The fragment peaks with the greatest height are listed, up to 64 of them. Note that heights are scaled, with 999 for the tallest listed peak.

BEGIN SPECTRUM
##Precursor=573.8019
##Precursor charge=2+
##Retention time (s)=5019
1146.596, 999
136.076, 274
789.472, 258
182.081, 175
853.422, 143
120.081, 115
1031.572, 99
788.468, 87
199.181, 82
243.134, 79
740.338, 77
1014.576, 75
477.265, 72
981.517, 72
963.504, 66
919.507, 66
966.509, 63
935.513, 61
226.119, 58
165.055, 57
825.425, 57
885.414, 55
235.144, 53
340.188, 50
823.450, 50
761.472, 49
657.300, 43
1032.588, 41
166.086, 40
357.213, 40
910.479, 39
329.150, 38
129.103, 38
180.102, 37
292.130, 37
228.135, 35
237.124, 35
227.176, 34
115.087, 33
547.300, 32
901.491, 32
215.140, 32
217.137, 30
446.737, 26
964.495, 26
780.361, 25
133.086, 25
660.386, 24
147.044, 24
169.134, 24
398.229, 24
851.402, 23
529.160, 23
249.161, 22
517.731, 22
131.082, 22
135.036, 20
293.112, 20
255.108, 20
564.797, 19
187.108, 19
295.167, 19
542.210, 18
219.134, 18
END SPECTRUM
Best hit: DRFKLYSAF - firm, 99%
Calculated monoisotopic mass: 1145.5869 Da; Matched intensity: 44%; Cleavages seen: 6 of 8; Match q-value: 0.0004; Protein's organism: Homo sapiens; Observed mass: 1145.589 Da
Peak annotations: Imm-F at 120.08 | Imm-Y at 136.08 | y1 at 166.09 | y2 at 237.12 | b2-17 at 255.11 | b7-18^2+ at 446.74 | b4 at 547.30 | parent-18^2+ at 564.80 | b5 at 660.39 | b6 at 823.45 | b7 at 910.48 | b8-18 at 963.50 | b8-17 at 964.50 | b8 at 981.52 | y8 at 1031.57 | parent at 1146.60

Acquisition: The sample is from Homo sapiens. The sample: material: primary tumor tissue (colon); clinical group: colorectal adenocarcinoma; extract: HLA class I peptides (W6/32 immunoprecipitation). Protease digestion: not performed. The mass spectrometer used for acquisition was Orbitrap Ascend.